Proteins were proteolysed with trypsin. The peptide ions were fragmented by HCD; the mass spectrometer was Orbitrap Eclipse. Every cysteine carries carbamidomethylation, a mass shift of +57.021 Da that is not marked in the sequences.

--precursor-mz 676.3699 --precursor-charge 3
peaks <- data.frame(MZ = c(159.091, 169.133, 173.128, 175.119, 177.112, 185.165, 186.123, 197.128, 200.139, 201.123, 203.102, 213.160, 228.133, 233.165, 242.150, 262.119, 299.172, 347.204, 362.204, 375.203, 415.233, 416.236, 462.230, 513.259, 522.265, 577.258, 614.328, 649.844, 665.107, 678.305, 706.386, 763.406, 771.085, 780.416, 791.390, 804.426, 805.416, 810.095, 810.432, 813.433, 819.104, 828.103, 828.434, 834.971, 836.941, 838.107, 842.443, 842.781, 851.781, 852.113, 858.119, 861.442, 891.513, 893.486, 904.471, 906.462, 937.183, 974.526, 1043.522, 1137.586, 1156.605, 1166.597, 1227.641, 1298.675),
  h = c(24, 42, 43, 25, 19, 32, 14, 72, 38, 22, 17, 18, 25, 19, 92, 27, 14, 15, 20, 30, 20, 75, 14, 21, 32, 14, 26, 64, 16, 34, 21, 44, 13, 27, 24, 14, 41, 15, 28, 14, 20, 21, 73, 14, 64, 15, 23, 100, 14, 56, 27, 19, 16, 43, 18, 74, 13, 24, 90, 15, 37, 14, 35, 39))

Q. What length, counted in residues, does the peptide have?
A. A total of 20 residues.

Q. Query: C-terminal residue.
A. Arginine, R.

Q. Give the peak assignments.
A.
m/z 175.119: y_1 +R
m/z 805.416: y_8
m/z 906.462: y_9 +T
m/z 1043.522: y_10 +H
m/z 522.265: y_10^2+
m/z 1156.605: y_11 +L
m/z 1227.641: y_12 +A
m/z 614.328: y_12^2+
m/z 1298.675: y_13 +A
m/z 649.844: y_13^2+
m/z 706.386: y_14^2+ +I
m/z 763.406: y_15^2+ +N
m/z 836.941: y_16^2+ +F
m/z 893.486: y_17^2+ +L
m/z 242.150: b_3 +AAV
m/z 513.259: y_10-H2O^2+
m/z 828.434: y_16-NH3^2+
m/z 173.128: VT-CO internal
m/z 185.165: VL-CO internal
m/z 200.139: NI-CO internal
m/z 201.123: VT internal
m/z 213.160: VL internal
m/z 228.133: NI internal
m/z 262.119: FN internal
m/z 299.172: NIA internal
m/z 375.203: LFN internal

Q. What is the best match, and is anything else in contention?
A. AAVLFNIAALHTQSGASVTR
Estimated confidence: firm, 99%
Lower-ranked matches: nothing close